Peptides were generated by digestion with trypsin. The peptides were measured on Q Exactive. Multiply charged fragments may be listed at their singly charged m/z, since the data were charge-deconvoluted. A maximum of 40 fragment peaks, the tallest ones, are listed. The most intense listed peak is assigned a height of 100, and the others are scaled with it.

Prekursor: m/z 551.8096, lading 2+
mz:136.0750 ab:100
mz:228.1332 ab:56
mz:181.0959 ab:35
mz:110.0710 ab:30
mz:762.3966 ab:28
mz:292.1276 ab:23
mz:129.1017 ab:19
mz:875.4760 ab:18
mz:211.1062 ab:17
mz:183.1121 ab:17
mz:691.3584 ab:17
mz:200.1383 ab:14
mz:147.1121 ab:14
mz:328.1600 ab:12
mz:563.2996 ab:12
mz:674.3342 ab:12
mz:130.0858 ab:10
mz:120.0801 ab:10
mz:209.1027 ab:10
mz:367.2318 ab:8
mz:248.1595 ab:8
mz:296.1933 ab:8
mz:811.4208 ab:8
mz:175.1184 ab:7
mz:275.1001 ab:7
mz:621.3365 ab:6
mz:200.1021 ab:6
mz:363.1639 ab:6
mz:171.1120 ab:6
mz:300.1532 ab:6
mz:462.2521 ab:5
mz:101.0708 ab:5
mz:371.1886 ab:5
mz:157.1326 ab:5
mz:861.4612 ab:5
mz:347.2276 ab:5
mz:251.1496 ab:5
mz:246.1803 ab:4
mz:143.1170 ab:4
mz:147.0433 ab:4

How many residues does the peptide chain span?
Peptide length = 10 residues.

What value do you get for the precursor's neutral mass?
Neutral mass: 1101.605 Da; formula: (m/z − 1.00728) × 2.

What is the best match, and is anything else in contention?
LNLAQTDVTK [0.99]

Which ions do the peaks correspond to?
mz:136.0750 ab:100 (unassigned)
mz:228.1332 ab:56 (b2)
mz:181.0959 ab:35 (unassigned)
mz:110.0710 ab:30 (unassigned)
mz:762.3966 ab:28 (y7)
mz:292.1276 ab:23 (unassigned)
mz:129.1017 ab:19 (y1-H2O)
mz:875.4760 ab:18 (y8)
mz:211.1062 ab:17 (b2-NH3)
mz:183.1121 ab:17 (unassigned)
mz:691.3584 ab:17 (y6)
mz:200.1383 ab:14 (a2)
mz:147.1121 ab:14 (y1)
mz:328.1600 ab:12 (unassigned)
mz:563.2996 ab:12 (y5)
mz:674.3342 ab:12 (y6-NH3)
mz:130.0858 ab:10 (y1-NH3)
mz:120.0801 ab:10 (unassigned)
mz:209.1027 ab:10 (unassigned)
mz:367.2318 ab:8 (unassigned)
mz:248.1595 ab:8 (y2)
mz:296.1933 ab:8 (unassigned)
mz:811.4208 ab:8 (unassigned)
mz:175.1184 ab:7 (unassigned)
mz:275.1001 ab:7 (unassigned)
mz:621.3365 ab:6 (unassigned)
mz:200.1021 ab:6 (unassigned)
mz:363.1639 ab:6 (unassigned)
mz:171.1120 ab:6 (unassigned)
mz:300.1532 ab:6 (unassigned)
mz:462.2521 ab:5 (y4)
mz:101.0708 ab:5 (Imm-Q)
mz:371.1886 ab:5 (unassigned)
mz:157.1326 ab:5 (unassigned)
mz:861.4612 ab:5 (unassigned)
mz:347.2276 ab:5 (y3)
mz:251.1496 ab:5 (unassigned)
mz:246.1803 ab:4 (unassigned)
mz:143.1170 ab:4 (unassigned)
mz:147.0433 ab:4 (unassigned)